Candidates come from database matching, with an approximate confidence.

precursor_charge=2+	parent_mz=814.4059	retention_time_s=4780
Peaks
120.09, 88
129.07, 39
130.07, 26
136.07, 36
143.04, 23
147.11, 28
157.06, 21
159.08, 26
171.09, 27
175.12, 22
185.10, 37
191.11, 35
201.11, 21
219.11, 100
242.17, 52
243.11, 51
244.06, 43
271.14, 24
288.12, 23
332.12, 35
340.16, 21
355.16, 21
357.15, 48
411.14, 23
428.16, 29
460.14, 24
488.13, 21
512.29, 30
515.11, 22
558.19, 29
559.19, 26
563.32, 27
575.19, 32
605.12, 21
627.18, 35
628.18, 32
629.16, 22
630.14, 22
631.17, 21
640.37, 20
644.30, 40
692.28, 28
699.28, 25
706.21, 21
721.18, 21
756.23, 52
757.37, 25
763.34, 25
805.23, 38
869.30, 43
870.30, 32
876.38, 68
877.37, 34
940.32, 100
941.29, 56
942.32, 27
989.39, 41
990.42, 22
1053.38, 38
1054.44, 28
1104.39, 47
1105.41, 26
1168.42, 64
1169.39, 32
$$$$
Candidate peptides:
1. FAIQDIAIEDM(+15.99)FAK: 0.99
Modifications: oxidation on M11
Precursor error: +0.6 ppm
Share of listed intensity explained: 40%
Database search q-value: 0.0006
Protein: Uncharacterized protein (A0A913WUE9)
Residues: 130-143
Precursor neutral mass: 1626.797 Da
Ion assignments:
- 940.32: y8
- 219.11: b2
- 1168.42: y10
- 941.29: y8 isotope
- 756.23: y6
- 869.30: y7
- 129.07: y1-H2O
- 1053.38: y9
- 805.23: prec-H2O++
- 627.18: y5
- 191.11: a2
- 332.12: b3
- 1169.39: y10 isotope
- 575.19: b5
- 512.29: y4
- 558.19: b5-NH3
- 1054.44: y9 isotope
- 147.11: y1
- 757.37: y6 isotope
- 460.14: b4
- 201.11: b2-H2O or y2-NH3

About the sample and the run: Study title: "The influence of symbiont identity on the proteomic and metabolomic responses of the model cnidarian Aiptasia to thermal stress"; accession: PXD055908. The biological source of the sample is Exaiptasia diaphana. Sample conditions: material: host tissue fraction (symbionts removed). Enzyme: trypsin. For these measurements the instrument was Orbitrap Fusion Lumos and fragmentation was done by HCD. Expect fragment mass errors of up to 0.5 m/z.